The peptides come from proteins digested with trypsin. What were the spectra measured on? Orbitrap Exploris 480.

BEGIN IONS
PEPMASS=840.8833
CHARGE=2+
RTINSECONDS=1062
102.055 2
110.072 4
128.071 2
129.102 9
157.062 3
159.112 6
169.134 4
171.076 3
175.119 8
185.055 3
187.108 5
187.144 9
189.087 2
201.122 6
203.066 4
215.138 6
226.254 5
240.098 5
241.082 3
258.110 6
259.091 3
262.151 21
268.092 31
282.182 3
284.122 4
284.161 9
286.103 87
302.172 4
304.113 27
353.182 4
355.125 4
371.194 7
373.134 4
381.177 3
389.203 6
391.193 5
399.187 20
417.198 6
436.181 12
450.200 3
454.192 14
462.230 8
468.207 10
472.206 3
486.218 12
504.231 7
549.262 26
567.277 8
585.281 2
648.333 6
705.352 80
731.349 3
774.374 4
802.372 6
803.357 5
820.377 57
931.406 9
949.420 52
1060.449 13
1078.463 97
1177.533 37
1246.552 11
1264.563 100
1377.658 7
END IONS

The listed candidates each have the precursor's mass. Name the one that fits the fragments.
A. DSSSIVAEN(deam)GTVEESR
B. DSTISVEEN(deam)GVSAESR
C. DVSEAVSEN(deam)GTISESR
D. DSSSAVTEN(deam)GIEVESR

The answer is B, DSTISVEEN(deam)GVSAESR. Matched fragment ions of the b and y series: 4 for A, 17 for B, 3 for C and 4 for D.

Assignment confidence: confident
Annotation:
| m/z | ion |
|---|---|
| 175.119 | y1 +R |
| 262.151 | y2 +S |
| 391.193 | y3 +E |
| 462.230 | y4 +A |
| 549.262 | y5 +S |
| 648.333 | y6 +V |
| 705.352 | y7 +G |
| 820.377 | y8 +N(deam) |
| 949.420 | y9 +E |
| 1078.463 | y10 +E |
| 1177.533 | y11 +V |
| 1264.563 | y12 +S |
| 1377.658 | y13 +I |
| 203.066 | b2 +DS |
| 304.113 | b3 +T |
| 417.198 | b4 +I |
| 504.231 | b5 +S |
| 802.372 | y8-18 |
| 803.357 | y8-17 |
| 931.406 | y9-18 |
| 1060.449 | y10-18 |
| 1246.552 | y12-18 |
| 185.055 | b2-18 |
| 286.103 | b3-18 |
| 399.187 | b4-18 |
| 486.218 | b5-18 |
| 389.203 | a4 |
| 159.112 | int. SV-28 |
| 171.076 | int. ST-18 |
| 187.108 | int. SV |
| 187.144 | int. TI-28 |
| 189.087 | int. ST |
| 201.122 | int. IS |
| 215.138 | int. TI |
| 241.082 | int. EE-18 |
| 259.091 | int. EE |
| 284.161 | int. STI-18 |
| 302.172 | int. STI |
| 102.055 | Imm-E |